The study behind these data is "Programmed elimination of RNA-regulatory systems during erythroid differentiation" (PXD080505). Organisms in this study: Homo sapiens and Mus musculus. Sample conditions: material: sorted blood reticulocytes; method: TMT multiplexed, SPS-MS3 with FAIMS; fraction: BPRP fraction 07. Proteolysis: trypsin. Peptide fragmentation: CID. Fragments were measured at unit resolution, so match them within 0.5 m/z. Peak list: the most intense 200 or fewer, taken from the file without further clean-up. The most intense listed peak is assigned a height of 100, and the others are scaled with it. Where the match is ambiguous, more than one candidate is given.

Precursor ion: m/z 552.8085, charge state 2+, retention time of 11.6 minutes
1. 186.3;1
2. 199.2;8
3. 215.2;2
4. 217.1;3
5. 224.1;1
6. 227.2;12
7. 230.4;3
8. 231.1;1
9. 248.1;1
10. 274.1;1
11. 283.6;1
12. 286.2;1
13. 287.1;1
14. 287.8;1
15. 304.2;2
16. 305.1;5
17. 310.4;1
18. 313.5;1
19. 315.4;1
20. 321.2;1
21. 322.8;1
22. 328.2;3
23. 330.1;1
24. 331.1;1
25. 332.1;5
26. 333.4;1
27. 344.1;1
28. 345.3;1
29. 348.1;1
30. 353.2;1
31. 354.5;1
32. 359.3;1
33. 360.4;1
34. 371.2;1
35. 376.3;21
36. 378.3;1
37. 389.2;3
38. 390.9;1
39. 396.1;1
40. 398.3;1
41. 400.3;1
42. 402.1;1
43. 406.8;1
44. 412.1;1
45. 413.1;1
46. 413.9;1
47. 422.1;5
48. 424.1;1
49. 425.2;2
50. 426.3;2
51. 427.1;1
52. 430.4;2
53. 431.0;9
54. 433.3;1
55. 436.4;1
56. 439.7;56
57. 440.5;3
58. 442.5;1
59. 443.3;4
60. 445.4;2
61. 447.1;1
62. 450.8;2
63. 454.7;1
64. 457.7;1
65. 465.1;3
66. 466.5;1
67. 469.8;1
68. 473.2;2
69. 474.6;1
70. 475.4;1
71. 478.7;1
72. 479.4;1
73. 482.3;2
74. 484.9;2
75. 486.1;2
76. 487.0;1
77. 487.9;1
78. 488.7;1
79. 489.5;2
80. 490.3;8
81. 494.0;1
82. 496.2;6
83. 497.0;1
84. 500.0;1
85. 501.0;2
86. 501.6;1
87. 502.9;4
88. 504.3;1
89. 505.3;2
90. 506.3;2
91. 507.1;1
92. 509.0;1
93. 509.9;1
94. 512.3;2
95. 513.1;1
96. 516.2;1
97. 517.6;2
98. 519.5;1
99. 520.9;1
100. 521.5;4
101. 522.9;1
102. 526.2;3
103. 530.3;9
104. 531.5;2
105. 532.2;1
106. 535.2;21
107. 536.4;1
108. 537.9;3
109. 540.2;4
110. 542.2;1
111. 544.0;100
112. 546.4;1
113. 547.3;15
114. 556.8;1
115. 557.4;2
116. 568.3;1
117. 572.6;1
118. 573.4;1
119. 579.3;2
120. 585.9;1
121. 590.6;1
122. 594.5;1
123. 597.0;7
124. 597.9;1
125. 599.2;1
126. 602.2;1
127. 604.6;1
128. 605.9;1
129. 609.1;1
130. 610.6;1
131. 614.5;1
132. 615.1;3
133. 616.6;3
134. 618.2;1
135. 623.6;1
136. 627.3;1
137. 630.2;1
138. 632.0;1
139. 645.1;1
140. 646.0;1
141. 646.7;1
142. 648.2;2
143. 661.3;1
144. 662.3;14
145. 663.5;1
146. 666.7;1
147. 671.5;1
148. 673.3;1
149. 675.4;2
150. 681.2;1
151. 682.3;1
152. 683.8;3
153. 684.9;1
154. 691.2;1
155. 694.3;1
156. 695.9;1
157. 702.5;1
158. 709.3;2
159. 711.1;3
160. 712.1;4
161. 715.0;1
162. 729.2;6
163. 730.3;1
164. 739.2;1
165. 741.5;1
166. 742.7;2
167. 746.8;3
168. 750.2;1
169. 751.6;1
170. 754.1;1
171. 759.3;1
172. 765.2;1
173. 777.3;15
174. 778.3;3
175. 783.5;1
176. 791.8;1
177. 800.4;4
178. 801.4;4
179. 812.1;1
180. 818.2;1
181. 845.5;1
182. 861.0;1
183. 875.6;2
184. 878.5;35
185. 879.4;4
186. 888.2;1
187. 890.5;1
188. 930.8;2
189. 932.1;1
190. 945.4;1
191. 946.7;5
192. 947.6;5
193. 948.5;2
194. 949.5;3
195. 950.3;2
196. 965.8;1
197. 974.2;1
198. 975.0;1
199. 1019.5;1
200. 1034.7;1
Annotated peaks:
mz,ion
376.3,y1 +K[TMT6plex]
490.3,y2 +N
547.3,y3 +G
662.3,y4 +D
777.3,y5 +D
389.2,y5^2
878.5,y6 +T
439.7,y6^2
227.2,b2 +LL
328.2,b3 +T
443.3,b4 +D
729.2,b7 +DGN
431.0,y6-H2O^2
425.2,b4-H2O
540.2,b5-H2O
199.2,a2
530.3,y3-NH3 or a5
544.0,precursor-H2O^2
663.5,y4 isotope
730.3,b7 isotope
778.3,y5 isotope
879.4,y6 isotope
Sequence: LLTDDGNK[TMT6plex]
Confidence: high, 99%
Other possibilities: none found
Mods: a TMT 6/10/11-plex tag on K8
Formula: C44[13C]4H82N11[15N]O17
Monoisotopic mass: 1103.6025 Da
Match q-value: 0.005
Observed mass: 1103.602 Da